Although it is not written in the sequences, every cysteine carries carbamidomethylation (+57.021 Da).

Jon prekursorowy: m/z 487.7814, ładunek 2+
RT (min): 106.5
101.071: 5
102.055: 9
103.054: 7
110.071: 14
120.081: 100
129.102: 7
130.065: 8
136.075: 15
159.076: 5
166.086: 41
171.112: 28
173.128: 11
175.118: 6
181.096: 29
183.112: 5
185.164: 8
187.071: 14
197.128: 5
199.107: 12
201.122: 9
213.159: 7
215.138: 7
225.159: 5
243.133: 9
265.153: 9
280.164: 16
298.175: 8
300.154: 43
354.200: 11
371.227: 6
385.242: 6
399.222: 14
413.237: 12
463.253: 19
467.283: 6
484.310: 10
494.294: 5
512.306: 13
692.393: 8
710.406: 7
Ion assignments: 166.09 y1 +F, 265.15 y2 +V, 463.25 y4 +PT, 171.11 b2 +LG, 300.15 b3 +E, 413.24 b4 +L, 512.31 b5 +V, 710.41 b7 +PT, 494.29 b5-H2O, 692.39 b7-H2O, 385.24 a4, 484.31 a5, 159.08 GE-CO internal, 173.13 TV-CO internal, 181.10 PT-H2O internal, 183.11 TV-H2O internal, 185.16 LV-CO internal, 187.07 GE internal, 197.13 VP internal, 199.11 PT internal, 201.12 TV internal, 213.16 LV internal, 215.14 EL-CO internal, 243.13 EL internal, 280.16 VPT-H2O internal, 298.18 VPT internal, 399.22 GELV internal, 102.06 imm(E), 120.08 imm(F)
Possible sequences:
- LGELVPTVF (99%)
Precursor error: -0.2 ppm; Protein match: BMA-UBXN-2 (Bma-ubxn-2, A0A4E9EWT2); Organism: Brugia malayi; Neutral mass: 973.548 Da; Residues whose order the peaks leave open: L1-G2, P6-T7

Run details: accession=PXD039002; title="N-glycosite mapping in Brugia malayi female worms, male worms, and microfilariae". Origin (species): Brugia malayi. Sample conditions: material: microfilariae; time: microfilariae; treatment: PNGase F deglycosylation in 18O water; extract: total tryptic peptides (no enrichment). The peptides come from proteins digested with trypsin. The fragmentation method was HCD, and the measurements were made on Q Exactive.